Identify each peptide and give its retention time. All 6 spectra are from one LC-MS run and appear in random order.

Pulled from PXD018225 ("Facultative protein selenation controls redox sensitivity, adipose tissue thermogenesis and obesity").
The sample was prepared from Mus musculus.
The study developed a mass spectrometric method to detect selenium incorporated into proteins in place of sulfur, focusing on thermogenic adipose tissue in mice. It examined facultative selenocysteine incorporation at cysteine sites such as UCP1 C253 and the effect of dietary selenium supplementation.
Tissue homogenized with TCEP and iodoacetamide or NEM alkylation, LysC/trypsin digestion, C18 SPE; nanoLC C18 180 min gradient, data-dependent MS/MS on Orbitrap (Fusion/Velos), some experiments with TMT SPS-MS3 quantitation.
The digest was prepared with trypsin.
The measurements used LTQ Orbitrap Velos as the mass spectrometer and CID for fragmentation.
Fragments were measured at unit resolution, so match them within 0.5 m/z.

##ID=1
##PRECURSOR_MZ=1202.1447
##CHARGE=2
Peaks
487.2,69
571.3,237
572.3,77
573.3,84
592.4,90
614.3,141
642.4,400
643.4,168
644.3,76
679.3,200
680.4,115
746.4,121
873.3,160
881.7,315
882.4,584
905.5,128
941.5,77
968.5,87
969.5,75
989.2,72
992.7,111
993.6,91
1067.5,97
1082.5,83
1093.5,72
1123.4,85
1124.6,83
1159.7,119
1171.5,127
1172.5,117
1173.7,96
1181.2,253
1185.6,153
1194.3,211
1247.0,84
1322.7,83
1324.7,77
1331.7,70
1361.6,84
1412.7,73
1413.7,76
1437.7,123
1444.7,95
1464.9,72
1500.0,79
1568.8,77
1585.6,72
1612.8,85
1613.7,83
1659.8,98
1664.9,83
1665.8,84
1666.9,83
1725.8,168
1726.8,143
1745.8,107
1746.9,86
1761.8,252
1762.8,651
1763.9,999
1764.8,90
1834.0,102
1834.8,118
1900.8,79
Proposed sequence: (+229.16)-LC(+125.05)APPMNTQTSLLSSEK(+229.16)
Posterior probability: 0.99
Not ruled out: none
Fragment annotation: y3+ at 592.4, y4+ at 679.3, y6+ at 905.5, y7+ at 992.7, y10+ at 1322.7, y13+ at 1664.9, y14++ at 881.7, b2+ at 571.3, b3+ at 642.4, y2-H2O+ at 487.2, a3+ at 614.3, b2+ 13C at 572.3, b3+ 13C at 643.4, y4+ 13C at 680.4, y13+ 13C at 1665.8
tR = 83.0 min

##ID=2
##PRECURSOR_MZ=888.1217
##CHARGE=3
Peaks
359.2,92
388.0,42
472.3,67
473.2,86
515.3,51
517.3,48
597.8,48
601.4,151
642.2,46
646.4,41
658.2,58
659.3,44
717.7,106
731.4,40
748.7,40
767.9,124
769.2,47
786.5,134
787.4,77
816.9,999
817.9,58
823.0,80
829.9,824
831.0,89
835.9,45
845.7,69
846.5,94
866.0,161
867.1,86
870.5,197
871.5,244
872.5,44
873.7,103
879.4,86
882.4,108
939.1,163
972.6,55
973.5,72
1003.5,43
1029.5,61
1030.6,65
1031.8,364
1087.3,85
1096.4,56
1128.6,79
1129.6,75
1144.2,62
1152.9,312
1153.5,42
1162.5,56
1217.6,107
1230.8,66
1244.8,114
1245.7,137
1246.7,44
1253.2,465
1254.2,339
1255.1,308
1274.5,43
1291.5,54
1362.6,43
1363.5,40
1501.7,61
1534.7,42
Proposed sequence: (+229.16)-EIEGQWGVTAAEEEEENK(+229.16)R
Posterior probability: 0.99
Not ruled out: none
Fragment annotation: y6++ at 517.3, y7+ at 1162.5, y8+ at 1291.5, y9+ at 1362.6, y10++ at 717.7, y11+ at 1534.7, y11++ at 767.9, y14++ at 939.1, y16++ at 1031.8, y17++ at 1096.4, y18++ at 1152.9, b1+ at 359.2, b2+ at 472.3, b3+ at 601.4, b5+ at 786.5, b6+ at 972.6, b7+ at 1029.5, b8+ at 1128.6, b18++ at 1244.8, y17-H2O++ at 1087.3, p-H2O+++ at 882.4, b5+ 13C at 787.4, y9+ 13C at 1363.5
tR = 37.0 min

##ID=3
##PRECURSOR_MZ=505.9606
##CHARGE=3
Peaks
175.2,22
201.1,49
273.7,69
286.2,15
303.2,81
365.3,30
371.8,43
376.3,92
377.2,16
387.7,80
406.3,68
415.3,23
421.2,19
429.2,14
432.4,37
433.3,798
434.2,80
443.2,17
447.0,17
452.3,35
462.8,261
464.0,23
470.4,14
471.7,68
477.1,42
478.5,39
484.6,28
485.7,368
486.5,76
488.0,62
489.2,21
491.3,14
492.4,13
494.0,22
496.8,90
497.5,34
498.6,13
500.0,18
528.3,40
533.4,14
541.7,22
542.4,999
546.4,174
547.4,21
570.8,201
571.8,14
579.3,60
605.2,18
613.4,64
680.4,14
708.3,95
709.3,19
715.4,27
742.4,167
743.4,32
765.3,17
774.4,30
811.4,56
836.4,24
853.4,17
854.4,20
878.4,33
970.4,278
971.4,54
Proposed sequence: (+229.16)-NVVAEC(+125.05)LGK(+229.16)
Posterior probability: 0.99
Not ruled out: none
Fragment annotation: y1+ at 376.3, y2+ at 433.3, y3+ at 546.4, y3++ at 273.7, y4+ at 774.4, y4++ at 387.7, y5++ at 452.3, y6++ at 488.0, b4+ at 613.4, b5+ at 742.4, b5++ at 371.8, b6+ at 970.4, b6++ at 485.7, b8++ at 570.8, b7++ or b3+ at 542.4, y1+ 13C at 377.2, y2+ 13C at 434.2, y3+ 13C at 547.4, b5+ 13C at 743.4, b6+ 13C at 971.4
tR = 57.9 min

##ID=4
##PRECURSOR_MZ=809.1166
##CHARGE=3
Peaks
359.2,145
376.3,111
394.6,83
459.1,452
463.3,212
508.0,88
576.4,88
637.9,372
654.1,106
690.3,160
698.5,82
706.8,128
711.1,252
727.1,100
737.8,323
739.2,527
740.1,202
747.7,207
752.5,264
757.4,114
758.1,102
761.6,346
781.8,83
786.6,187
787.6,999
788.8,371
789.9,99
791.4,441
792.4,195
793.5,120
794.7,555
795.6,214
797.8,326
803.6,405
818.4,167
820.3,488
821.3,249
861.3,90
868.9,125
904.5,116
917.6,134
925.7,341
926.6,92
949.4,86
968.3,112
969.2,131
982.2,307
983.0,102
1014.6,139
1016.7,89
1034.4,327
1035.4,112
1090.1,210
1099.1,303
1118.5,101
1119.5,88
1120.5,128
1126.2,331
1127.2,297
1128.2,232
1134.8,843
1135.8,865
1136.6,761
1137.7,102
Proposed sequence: (+229.16)-EMTNDEK(+229.16)NTITNLSK(+229.16)
Posterior probability: 0.99
Not ruled out: none
Fragment annotation: y1+ at 376.3, y2+ at 463.3, y3+ at 576.4, y4+ at 690.3, y5+ at 791.4, y6+ at 904.5, y9++ at 739.2, y10++ at 803.6, y11++ at 861.3, y14++ at 1034.4, b1+ at 359.2, b5+ at 820.3, b6+ at 949.4, b7++ at 654.1, b8++ at 711.1, b9++ at 761.6, b10++ at 818.4, b12++ at 925.7, b13++ at 982.2, b9-H2O++ at 752.5, b14-H2O++ at 1016.7, y5+ 13C at 792.4, b5+ 13C at 821.3
tR = 35.1 min

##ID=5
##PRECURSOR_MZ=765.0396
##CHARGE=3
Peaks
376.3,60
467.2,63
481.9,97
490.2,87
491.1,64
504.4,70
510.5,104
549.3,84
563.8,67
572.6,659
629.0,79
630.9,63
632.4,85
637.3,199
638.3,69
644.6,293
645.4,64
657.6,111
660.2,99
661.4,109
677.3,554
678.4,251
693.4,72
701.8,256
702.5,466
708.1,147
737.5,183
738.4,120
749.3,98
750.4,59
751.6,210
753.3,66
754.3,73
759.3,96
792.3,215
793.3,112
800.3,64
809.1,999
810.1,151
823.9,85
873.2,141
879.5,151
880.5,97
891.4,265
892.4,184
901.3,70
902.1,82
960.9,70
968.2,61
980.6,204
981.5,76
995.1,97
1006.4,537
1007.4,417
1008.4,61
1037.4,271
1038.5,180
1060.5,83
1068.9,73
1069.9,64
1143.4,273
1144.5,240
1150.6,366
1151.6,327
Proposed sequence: (+229.16)-EMFEITGLHDVDQGWMR
Posterior probability: 0.99
Not ruled out: none
Fragment annotation: y4+ at 549.3, y5+ at 677.3, y6+ at 792.3, y7+ at 891.4, y8+ at 1006.4, y9+ at 1143.4, y9++ at 572.6, y10++ at 629.0, y11++ at 657.6, y12++ at 708.1, y16++ at 968.2, b2+ at 490.2, b3+ at 637.3, b5+ at 879.5, b6+ at 980.6, b7+ at 1037.4, b8+ at 1150.6, b9++ at 644.6, b10++ at 701.8, b11++ at 751.6, b12++ at 809.1, b13++ at 873.2, b16++ at 1060.5, p-H2O+++ at 759.3, b3+ 13C at 638.3, y5+ 13C at 678.4, y6+ 13C at 793.3, b5+ 13C at 880.5, y7+ 13C at 892.4, b6+ 13C at 981.5, y8+ 13C at 1007.4, b7+ 13C at 1038.5, y9+ 13C at 1144.5, b8+ 13C at 1151.6
tR = 87.0 min

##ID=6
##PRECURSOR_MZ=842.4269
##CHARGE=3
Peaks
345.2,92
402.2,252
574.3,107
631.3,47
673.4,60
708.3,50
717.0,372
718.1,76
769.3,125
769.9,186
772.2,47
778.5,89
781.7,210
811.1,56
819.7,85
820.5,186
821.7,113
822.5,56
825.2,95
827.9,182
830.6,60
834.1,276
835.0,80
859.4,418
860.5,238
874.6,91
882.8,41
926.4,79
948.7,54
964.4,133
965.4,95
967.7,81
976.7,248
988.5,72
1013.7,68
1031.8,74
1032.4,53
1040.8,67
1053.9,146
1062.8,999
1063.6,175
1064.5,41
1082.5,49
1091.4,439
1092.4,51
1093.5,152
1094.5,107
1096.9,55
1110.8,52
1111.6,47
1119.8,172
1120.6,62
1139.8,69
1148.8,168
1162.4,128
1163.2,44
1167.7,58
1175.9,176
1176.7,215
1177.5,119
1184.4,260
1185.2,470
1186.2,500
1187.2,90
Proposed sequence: (+229.16)-DTQGFGEESK(+229.16)EPSTGDNIR
Posterior probability: 0.99
Not ruled out: none
Fragment annotation: y3+ at 402.2, y8+ at 859.4, y9+ at 988.5, y10++ at 673.4, y11++ at 717.0, y12++ at 781.7, y14++ at 874.6, y18++ at 1091.4, b1+ at 345.2, b4+ at 631.3, b5+ at 778.5, b7+ at 964.4, b8+ at 1093.5, b10++ at 769.9, b11++ at 834.1, b16++ at 1062.8, b17++ at 1119.8, b18++ at 1175.9, y5+ or b3+ at 574.3, y16++ or b14++ at 976.7, y8+ 13C at 860.5, b7+ 13C at 965.4, b8+ 13C at 1094.5
tR = 21.3 min